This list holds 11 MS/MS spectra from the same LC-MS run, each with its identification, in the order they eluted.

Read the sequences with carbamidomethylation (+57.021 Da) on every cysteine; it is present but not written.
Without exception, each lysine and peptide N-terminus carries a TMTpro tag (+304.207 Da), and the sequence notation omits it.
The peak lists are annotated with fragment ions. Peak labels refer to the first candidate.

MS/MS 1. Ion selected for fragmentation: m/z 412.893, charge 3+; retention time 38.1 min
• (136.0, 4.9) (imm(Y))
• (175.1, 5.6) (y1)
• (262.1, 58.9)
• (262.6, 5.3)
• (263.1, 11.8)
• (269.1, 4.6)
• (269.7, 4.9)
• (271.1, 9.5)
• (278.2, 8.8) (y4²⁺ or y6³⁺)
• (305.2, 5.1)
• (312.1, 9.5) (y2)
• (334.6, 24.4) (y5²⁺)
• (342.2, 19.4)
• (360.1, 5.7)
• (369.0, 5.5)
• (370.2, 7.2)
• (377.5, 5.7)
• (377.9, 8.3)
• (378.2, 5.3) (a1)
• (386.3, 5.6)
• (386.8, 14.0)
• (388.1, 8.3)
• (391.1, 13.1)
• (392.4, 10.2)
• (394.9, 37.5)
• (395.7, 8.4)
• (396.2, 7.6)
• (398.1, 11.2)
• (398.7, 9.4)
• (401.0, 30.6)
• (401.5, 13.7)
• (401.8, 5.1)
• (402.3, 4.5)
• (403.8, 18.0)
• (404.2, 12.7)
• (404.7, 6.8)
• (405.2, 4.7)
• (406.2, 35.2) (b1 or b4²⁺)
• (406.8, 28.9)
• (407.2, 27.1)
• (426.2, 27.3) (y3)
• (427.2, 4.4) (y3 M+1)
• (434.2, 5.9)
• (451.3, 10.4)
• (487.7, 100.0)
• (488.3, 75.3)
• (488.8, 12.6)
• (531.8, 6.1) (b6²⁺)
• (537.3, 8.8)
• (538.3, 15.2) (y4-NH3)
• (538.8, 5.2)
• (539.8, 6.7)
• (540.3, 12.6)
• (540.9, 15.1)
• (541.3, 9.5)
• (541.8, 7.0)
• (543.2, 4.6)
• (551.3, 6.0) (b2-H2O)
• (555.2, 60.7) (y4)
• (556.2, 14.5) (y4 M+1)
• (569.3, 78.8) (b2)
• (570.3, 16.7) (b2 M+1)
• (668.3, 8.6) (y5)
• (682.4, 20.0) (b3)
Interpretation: TYIENHR (confidence 0.99)
Molecular formula: C48[13C]7H86N14[15N]2O16
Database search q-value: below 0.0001
Organism: Streptomyces formicae

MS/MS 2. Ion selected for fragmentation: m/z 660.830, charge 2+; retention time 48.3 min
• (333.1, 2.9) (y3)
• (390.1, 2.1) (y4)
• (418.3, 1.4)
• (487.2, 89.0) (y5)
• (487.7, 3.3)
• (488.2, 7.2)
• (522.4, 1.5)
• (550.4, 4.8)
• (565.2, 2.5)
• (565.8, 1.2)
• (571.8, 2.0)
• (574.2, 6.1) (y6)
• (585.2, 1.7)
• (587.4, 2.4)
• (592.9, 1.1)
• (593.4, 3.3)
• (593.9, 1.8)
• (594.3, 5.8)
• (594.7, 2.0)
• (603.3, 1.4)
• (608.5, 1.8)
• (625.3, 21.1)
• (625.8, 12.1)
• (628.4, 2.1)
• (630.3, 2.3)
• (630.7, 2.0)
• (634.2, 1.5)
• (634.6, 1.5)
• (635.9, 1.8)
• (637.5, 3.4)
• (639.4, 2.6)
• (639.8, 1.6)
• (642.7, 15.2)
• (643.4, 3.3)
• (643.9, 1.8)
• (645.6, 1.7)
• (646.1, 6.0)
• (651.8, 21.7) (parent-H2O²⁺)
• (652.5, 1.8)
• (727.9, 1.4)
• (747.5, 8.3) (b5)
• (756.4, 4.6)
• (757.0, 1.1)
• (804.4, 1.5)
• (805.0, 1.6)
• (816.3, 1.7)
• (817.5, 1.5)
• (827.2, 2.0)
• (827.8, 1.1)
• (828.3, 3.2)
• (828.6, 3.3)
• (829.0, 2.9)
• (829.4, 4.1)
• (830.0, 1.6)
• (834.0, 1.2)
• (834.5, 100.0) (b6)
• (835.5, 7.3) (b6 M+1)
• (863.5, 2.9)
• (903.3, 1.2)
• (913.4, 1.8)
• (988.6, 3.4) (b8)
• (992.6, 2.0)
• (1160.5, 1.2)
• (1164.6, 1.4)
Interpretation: LSGNASPGPGC (confidence 0.99)
Molecular formula: C48[13C]7H90N14[15N]2O19S
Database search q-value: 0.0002
Organism: Streptomyces formicae

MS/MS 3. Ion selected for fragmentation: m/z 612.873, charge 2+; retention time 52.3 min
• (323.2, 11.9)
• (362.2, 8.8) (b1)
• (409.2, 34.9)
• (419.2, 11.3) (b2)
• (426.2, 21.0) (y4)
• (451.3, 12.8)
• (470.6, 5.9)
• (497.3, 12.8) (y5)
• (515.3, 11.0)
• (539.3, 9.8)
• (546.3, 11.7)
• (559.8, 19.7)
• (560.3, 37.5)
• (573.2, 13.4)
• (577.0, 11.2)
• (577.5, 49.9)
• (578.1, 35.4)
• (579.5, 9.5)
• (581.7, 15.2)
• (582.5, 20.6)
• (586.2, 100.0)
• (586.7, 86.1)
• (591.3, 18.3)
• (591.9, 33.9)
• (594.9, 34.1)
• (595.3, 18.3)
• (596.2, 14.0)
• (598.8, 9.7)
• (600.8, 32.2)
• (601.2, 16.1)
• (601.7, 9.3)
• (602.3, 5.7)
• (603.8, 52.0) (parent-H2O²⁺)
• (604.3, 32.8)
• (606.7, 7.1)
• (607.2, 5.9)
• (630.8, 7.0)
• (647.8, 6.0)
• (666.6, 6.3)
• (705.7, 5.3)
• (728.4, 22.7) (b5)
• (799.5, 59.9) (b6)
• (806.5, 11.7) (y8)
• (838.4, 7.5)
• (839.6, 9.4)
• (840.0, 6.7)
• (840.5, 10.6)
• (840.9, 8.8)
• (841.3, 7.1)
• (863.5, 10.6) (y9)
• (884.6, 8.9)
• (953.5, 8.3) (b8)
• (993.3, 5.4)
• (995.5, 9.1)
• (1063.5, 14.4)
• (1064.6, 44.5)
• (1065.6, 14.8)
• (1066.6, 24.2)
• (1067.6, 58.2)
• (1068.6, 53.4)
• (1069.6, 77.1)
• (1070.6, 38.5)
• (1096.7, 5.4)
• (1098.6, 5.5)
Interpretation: GGPVLAPGPR (confidence 0.99)
Molecular formula: C49[13C]7H94N14[15N]2O14
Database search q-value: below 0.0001
Organism: Streptomyces formicae

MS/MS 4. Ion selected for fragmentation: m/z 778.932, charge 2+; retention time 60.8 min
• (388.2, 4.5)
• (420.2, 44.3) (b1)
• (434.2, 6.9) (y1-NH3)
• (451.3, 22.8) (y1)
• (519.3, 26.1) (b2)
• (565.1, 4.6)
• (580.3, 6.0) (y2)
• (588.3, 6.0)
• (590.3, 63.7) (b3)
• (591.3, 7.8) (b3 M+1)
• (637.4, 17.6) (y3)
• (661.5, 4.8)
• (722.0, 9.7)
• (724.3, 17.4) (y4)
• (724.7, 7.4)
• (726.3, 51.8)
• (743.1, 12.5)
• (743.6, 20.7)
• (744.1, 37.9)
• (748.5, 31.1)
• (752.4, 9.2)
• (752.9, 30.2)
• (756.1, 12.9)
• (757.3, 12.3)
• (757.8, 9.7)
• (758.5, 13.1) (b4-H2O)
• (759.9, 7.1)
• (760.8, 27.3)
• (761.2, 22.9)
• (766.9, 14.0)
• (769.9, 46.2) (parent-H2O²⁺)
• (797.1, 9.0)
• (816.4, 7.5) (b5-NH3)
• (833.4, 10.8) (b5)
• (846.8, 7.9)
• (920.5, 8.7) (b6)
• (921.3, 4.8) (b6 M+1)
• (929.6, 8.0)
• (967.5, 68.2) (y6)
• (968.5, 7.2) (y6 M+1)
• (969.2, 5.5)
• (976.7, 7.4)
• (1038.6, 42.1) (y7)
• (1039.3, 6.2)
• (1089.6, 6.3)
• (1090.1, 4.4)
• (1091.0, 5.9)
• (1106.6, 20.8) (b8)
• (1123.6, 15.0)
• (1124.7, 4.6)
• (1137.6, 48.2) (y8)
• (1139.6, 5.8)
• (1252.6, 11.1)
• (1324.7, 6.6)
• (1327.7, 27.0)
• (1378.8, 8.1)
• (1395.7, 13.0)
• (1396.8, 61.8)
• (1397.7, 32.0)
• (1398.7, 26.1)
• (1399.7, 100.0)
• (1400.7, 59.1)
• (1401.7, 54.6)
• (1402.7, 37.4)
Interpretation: DVAWGSGEK (confidence 0.99)
Molecular formula: C57[13C]14H111N13[15N]4O21
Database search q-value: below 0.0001
Organism: Streptomyces formicae

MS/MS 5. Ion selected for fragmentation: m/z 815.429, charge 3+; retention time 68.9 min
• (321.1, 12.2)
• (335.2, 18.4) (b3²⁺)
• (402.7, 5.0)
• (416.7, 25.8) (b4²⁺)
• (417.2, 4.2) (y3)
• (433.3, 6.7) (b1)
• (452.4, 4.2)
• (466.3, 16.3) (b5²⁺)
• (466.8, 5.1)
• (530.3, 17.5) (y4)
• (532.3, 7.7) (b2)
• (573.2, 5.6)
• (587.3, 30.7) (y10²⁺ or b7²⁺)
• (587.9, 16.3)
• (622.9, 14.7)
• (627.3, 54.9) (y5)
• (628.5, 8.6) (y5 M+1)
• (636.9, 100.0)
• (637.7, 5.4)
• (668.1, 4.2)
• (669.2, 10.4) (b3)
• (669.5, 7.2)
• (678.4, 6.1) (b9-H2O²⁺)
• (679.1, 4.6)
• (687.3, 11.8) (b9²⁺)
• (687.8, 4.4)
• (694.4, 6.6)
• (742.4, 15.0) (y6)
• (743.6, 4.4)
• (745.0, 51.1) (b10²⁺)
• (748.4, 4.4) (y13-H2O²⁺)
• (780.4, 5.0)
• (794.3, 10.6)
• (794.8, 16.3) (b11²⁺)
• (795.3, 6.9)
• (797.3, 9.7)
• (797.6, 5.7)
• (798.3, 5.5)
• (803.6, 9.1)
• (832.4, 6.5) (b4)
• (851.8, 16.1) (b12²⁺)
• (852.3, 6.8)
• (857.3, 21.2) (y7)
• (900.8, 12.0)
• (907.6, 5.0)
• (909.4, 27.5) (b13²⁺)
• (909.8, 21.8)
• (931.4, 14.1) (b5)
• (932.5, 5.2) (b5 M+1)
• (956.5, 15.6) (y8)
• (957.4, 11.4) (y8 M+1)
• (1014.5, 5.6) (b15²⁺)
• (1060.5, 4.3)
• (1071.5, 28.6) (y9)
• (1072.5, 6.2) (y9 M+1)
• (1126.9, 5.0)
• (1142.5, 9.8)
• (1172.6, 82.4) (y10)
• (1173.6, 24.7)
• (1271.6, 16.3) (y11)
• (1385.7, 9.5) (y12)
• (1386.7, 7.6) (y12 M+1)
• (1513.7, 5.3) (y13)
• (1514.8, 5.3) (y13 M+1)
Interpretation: QVHYVQNVTDVDDPLLER (confidence 0.99)
Molecular formula: C101[13C]7H171N27[15N]2O35
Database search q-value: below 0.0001
Organism: Streptomyces formicae

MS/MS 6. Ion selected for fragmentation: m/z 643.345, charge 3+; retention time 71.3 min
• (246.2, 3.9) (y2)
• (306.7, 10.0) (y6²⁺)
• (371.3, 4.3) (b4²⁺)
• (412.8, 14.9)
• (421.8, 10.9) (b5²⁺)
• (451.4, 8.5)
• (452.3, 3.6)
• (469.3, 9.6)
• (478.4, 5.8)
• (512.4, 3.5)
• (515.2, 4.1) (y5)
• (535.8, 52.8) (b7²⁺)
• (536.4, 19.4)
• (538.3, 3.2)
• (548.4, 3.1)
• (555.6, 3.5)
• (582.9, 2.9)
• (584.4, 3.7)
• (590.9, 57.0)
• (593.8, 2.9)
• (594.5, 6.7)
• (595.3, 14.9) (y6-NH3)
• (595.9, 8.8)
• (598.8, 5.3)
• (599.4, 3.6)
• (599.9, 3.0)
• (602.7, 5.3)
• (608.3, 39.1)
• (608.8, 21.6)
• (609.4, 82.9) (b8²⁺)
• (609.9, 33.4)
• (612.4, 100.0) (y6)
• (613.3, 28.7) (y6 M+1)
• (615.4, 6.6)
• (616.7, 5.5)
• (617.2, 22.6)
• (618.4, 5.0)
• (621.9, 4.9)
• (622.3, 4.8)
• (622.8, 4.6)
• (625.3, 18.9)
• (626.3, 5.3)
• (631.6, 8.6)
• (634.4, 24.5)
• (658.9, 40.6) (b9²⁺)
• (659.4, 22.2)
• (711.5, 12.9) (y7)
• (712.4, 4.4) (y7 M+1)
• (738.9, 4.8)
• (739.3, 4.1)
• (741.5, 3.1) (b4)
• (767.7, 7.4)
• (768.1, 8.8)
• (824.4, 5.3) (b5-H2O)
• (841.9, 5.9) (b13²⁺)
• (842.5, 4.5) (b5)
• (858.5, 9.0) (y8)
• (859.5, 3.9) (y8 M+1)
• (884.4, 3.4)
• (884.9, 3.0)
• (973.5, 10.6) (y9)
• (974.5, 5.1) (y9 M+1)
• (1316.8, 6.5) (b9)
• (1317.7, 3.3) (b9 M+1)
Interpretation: LHDATLDFVPPGDAR (confidence 0.99)
Molecular formula: C80[13C]7H135N21[15N]2O26
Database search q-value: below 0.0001
Organism: Streptomyces formicae

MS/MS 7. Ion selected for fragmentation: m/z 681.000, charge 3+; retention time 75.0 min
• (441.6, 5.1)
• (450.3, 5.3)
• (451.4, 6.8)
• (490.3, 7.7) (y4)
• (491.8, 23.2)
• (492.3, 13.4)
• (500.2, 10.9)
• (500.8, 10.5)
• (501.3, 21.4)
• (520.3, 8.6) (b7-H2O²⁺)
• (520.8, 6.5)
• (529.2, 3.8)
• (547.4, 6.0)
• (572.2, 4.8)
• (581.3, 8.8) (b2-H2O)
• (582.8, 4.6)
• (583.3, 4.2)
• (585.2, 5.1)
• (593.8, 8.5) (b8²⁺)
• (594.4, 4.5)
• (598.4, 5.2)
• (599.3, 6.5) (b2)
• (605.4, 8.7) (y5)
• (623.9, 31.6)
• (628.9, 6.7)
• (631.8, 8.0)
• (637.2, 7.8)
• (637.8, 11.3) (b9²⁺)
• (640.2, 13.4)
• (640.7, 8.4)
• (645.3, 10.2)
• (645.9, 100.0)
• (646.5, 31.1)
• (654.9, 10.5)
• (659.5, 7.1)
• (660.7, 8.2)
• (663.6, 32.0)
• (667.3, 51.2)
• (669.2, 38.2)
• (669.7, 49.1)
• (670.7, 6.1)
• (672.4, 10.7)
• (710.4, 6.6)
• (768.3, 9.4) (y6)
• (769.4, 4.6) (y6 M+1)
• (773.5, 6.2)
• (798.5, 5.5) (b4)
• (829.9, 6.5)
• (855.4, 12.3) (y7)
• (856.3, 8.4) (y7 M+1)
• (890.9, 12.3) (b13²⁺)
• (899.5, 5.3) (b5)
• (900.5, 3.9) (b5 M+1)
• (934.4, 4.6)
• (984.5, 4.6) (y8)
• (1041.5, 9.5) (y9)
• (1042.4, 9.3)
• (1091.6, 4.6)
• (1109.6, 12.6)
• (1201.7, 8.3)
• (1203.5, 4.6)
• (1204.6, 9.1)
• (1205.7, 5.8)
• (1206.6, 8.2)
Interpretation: FFAQTTGESYDDISR (confidence 0.90)
Molecular formula: C84[13C]7H134N20[15N]2O31
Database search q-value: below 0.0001
Organism: Streptomyces formicae

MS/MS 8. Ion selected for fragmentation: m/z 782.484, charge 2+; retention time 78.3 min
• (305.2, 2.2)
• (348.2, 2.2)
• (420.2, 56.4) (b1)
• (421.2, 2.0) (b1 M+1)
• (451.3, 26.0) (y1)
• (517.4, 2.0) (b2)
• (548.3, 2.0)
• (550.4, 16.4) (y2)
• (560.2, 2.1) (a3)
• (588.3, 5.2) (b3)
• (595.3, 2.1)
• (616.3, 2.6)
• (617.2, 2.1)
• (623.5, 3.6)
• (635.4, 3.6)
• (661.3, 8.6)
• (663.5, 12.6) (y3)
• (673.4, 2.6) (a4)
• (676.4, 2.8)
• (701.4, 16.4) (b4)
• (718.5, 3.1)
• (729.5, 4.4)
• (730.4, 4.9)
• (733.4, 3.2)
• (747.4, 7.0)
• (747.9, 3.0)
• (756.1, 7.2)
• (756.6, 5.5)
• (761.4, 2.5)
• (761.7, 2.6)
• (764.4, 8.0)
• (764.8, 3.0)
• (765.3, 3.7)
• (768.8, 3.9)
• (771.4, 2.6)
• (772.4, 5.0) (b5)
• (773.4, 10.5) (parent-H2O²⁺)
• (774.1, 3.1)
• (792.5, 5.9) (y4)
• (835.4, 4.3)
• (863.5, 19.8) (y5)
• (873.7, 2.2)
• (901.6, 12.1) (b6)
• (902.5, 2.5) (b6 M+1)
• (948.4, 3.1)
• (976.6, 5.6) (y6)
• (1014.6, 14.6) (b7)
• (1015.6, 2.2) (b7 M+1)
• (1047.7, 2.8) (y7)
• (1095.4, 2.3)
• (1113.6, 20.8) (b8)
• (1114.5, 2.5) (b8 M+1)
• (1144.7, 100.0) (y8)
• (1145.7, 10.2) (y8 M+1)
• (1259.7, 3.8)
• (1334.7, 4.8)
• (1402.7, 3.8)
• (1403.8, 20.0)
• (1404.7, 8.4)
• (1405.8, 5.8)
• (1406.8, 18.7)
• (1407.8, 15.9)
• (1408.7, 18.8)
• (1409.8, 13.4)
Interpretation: DPAIAELVK (confidence 0.99)
Molecular formula: C59[13C]14H124N12[15N]4O20
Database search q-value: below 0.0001
Organism: Streptomyces formicae

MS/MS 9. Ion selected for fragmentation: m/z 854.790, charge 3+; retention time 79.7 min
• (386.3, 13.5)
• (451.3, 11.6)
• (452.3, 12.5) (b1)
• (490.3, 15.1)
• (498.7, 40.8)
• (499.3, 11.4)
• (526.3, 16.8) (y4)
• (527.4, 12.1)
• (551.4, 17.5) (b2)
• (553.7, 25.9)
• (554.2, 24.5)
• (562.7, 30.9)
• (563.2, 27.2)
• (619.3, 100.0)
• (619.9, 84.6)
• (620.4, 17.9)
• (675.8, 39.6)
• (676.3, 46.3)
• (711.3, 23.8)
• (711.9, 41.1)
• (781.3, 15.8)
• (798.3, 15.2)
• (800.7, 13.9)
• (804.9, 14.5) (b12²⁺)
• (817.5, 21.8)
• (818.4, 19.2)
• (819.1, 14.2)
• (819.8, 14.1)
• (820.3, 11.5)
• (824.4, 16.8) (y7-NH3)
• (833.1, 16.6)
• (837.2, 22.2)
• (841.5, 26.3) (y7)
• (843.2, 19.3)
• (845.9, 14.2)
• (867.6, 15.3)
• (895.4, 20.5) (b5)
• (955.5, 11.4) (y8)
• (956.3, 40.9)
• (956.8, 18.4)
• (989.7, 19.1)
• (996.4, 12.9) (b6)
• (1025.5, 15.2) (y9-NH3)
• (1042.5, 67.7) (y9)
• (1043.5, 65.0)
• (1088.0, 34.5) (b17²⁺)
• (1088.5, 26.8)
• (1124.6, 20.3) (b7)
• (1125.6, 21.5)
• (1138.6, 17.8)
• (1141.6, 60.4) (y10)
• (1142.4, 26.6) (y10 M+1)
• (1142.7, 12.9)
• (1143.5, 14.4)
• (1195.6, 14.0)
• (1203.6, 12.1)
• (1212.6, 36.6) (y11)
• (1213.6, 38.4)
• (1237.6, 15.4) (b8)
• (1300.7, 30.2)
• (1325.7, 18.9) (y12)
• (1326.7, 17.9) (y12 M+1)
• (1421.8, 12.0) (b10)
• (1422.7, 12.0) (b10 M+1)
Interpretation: FVNDDTQLLAVSNDSIHTLR (confidence 0.99)
Molecular formula: C105[13C]7H181N29[15N]2O37
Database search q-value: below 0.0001

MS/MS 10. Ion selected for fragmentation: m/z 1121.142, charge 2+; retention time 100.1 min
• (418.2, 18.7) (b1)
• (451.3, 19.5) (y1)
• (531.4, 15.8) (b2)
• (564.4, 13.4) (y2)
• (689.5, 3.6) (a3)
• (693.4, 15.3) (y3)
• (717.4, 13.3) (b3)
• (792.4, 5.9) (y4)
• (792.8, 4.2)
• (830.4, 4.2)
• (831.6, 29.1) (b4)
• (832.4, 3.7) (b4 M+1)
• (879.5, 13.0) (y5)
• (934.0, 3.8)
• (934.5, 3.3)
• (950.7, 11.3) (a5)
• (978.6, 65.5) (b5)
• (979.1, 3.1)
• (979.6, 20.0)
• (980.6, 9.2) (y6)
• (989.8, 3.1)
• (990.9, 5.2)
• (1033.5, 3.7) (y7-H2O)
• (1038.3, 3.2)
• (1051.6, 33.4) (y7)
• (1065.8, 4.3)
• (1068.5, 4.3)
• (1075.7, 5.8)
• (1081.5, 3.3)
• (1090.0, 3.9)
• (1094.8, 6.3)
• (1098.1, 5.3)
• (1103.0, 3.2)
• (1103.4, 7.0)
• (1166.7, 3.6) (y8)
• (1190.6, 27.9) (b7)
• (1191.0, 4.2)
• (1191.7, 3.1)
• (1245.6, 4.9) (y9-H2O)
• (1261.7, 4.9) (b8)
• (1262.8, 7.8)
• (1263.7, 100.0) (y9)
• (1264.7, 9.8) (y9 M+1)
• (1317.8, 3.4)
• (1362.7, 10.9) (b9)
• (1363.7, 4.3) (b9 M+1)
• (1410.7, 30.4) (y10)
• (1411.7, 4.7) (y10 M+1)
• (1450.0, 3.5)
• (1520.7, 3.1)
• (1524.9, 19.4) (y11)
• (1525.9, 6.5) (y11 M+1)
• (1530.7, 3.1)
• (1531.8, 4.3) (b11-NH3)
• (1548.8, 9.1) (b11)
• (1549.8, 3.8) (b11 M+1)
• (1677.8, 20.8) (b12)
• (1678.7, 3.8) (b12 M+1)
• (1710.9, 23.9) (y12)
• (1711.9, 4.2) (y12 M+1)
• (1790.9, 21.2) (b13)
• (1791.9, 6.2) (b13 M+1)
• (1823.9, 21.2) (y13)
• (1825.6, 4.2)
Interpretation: LLWNFPDATSVEIK (confidence 0.99)
Molecular formula: C93[13C]14H167N19[15N]4O28
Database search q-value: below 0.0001
Organism: Streptomyces formicae

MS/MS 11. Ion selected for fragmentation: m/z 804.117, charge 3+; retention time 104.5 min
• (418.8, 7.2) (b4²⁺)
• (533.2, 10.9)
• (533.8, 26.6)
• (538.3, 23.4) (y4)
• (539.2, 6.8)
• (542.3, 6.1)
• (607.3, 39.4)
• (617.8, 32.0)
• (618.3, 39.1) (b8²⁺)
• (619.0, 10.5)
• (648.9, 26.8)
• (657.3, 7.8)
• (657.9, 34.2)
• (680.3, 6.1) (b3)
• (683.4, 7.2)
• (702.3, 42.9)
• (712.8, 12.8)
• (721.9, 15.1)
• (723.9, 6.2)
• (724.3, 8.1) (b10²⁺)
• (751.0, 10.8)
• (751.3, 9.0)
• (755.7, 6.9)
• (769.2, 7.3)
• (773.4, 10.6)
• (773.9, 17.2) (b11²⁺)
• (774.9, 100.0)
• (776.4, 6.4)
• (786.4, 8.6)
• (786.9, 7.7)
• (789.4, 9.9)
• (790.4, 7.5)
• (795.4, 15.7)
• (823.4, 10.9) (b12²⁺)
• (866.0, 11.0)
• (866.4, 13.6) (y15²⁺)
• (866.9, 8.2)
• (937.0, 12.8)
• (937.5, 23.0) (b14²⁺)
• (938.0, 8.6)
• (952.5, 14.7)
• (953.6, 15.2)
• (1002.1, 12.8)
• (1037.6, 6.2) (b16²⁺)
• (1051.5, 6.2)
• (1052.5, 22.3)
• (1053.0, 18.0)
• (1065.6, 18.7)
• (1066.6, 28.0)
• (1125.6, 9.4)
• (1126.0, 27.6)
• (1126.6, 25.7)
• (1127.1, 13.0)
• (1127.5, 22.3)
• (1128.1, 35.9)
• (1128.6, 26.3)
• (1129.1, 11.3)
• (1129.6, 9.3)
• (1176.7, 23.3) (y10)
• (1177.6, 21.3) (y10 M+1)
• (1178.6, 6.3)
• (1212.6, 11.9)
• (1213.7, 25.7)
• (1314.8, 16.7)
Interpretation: FLDRVPSDVLVVLDEAYR (confidence 0.90)
Molecular formula: C104[13C]7H177N25[15N]2O32
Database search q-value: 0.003

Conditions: Origin (species): Streptomyces formicae. The sample: material: whole-cell biomass; medium: SFM agar; time: 5 days growth. Proteins were digested with trypsin. Instrument used: Orbitrap Eclipse. Fragmentation used: CID. The fragment scans are low resolution (about ±0.5 m/z).